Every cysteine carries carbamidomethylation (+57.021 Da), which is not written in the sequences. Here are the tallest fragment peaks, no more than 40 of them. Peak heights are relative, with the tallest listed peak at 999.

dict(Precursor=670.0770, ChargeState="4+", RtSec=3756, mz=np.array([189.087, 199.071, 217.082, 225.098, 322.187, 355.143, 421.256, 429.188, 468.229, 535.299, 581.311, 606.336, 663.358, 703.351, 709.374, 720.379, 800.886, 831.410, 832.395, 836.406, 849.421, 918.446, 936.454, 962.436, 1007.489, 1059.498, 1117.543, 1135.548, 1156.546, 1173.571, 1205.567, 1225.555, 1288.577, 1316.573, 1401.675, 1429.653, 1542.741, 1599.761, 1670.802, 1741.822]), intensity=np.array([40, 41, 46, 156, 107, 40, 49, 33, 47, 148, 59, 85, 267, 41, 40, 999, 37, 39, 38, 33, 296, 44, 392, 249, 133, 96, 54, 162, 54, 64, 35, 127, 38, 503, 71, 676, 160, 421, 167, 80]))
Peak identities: {"322.187": "y2", "421.256": "y3", "535.299": "y4", "606.336": "y5", "663.358": "y6", "720.379": "y7", "849.421": "y8", "936.454": "y9", "1007.489": "y10", "1135.548": "y12", "225.098": "b2", "429.188": "b4", "962.436": "b8", "1059.498": "b9", "1156.546": "b10", "1316.573": "b11", "1429.653": "b12", "1542.741": "b13", "1599.761": "b14", "1670.802": "b15", "1741.822": "b16", "703.351": "y7-NH3", "831.410": "y8-H2O", "832.395": "y8-NH3", "918.446": "y9-H2O", "1117.543": "y12-H2O", "1288.577": "a11", "189.087": "int(SE-CO)", "199.071": "int(SE-H2O)", "217.082": "int(SE)", "355.143": "int(PPC)", "468.229": "int(PPCL)", "581.311": "int(PPCLI)"}
First choice: SHGFKEFEPPCLIGAASEGGANVFR (99%)
Chemical formula: C119H177N33O36S | Monoisotopic mass: 2676.2755 Da | Mass error: +1.3 ppm | Intensity explained: 93%

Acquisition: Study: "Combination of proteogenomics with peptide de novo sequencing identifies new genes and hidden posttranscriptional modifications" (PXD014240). Material from Sordaria macrospora was analysed. Experimental condition: strain: R19027 (wild type); genotype: wild type; genome: PRJNA391581; material: mycelium; time: 7 days; medium: BMM liquid medium; method: trypsin digestion, pH 8. The proteins were cleaved with trypsin.